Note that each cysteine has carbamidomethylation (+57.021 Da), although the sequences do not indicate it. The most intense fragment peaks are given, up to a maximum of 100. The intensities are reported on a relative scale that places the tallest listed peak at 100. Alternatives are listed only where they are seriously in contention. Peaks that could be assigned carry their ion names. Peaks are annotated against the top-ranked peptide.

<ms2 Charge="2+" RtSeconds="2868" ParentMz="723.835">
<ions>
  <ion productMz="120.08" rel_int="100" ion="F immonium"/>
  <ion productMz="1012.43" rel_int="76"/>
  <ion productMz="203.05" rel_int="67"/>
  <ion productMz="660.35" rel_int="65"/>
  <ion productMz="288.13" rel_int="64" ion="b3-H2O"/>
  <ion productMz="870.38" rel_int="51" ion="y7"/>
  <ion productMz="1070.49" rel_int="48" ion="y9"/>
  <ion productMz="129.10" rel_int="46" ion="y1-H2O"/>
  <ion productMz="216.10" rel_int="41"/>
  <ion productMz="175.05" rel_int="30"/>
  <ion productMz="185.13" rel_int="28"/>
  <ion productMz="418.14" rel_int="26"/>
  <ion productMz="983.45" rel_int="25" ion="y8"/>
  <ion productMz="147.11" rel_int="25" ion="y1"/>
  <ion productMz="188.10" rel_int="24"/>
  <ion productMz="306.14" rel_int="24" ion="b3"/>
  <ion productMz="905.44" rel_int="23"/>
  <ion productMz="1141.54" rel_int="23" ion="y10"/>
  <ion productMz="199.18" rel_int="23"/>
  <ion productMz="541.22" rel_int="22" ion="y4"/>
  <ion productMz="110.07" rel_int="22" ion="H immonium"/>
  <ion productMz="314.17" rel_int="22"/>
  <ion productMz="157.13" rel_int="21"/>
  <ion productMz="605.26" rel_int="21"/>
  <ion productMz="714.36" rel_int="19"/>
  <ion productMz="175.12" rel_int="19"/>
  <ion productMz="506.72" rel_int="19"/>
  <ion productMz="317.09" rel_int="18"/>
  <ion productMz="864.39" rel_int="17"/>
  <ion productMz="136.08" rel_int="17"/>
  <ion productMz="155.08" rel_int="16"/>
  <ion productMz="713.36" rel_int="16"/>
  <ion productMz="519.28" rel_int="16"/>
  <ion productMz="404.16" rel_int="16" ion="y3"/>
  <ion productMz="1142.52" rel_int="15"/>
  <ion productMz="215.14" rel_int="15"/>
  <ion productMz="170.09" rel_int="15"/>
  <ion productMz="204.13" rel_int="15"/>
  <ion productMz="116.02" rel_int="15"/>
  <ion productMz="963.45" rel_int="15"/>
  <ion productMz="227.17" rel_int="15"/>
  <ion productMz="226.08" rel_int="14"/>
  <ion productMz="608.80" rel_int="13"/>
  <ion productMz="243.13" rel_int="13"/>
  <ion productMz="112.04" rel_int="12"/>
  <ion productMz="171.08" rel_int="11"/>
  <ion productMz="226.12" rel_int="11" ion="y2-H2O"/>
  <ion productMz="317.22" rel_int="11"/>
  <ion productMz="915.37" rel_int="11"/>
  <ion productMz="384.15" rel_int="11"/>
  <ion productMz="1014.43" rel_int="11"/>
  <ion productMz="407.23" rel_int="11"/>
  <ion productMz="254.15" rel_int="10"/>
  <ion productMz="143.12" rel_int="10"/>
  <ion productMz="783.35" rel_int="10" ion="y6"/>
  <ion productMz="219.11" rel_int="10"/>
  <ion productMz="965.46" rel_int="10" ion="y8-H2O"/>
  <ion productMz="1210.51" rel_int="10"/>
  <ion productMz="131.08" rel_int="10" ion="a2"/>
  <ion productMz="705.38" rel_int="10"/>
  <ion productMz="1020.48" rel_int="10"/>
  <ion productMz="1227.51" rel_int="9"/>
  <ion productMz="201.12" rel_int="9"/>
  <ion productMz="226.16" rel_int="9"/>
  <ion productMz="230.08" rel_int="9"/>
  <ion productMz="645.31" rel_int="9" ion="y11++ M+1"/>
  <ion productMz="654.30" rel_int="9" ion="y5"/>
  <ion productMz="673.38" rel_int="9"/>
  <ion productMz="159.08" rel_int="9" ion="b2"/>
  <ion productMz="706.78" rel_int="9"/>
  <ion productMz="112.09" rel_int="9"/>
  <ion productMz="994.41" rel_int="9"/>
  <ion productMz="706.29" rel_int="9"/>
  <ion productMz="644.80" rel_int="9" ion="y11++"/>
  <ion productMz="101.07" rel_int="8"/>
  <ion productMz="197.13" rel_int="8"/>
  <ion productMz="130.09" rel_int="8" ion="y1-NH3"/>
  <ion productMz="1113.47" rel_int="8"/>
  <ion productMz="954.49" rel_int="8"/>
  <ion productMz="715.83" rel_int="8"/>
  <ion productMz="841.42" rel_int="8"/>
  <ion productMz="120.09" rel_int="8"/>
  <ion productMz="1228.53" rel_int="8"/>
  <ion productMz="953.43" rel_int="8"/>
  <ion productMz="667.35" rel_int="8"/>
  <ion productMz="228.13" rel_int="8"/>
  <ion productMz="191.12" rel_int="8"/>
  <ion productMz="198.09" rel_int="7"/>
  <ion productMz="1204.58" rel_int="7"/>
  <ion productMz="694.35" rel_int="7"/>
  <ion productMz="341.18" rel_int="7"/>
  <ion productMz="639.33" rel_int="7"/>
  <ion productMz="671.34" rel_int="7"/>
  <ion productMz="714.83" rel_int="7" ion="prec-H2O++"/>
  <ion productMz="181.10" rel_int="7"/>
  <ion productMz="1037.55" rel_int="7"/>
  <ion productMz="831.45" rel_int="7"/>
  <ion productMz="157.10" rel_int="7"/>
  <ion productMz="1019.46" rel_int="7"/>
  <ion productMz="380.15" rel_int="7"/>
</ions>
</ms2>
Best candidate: GTFASLSELHCD[Dehydrated]K
Estimated probability: 90%
PTMs: dehydration on D12
Molecular formula: C62H95N17O21S
Bond coverage: 10 of 12
Order taken from the database: G1-T2, C11-D12

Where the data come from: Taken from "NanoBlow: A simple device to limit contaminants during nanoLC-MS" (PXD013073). The sample was sourced from Mus musculus. Conditions of this sample: material: brain tryptic digest; dose: 100 ng peptide injected. Proteins were cut into peptides with trypsin. MS2 spectra: HCD, acquired on Q Exactive.